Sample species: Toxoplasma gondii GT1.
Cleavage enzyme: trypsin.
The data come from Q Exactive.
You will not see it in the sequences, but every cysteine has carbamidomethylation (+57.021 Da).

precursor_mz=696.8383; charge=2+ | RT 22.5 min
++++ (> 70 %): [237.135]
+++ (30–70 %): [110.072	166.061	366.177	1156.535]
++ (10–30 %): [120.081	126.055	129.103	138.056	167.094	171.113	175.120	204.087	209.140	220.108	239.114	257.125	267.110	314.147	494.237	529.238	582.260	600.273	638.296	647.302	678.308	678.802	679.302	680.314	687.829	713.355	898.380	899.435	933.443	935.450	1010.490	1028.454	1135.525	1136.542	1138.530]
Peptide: VHEQWLASQGHT
Est. probability: 99%
Modified residues: none
Molecular formula: C61H89N19O19
Theoretical neutral mass: 1391.6582 Da
Intensity explained: 64%
Backbone bonds with an ion: 9 of 11
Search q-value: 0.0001
Protein match: cysteine--tRNA ligase (TGGT1_299810, S7UGP2)
Neutral mass: 1391.662 Da
Residues whose order the peaks leave open: S8-Q9, H11-T12
Fragment matches:
y2	257.125
y3	314.147
y5	529.238
y6	600.273
y7	713.355
y8	899.435
y10	1156.535
y11 2+	647.302
b2	237.135
b3	366.177
b4	494.237
b5	680.314
b10	1136.542
y2-H2O	239.114
y6-H2O	582.260
y10-H2O	1138.530
y11-H2O 2+	638.296
a2	209.140
parent-H2O 2+	687.829
int. HE	267.110
imm. H	110.072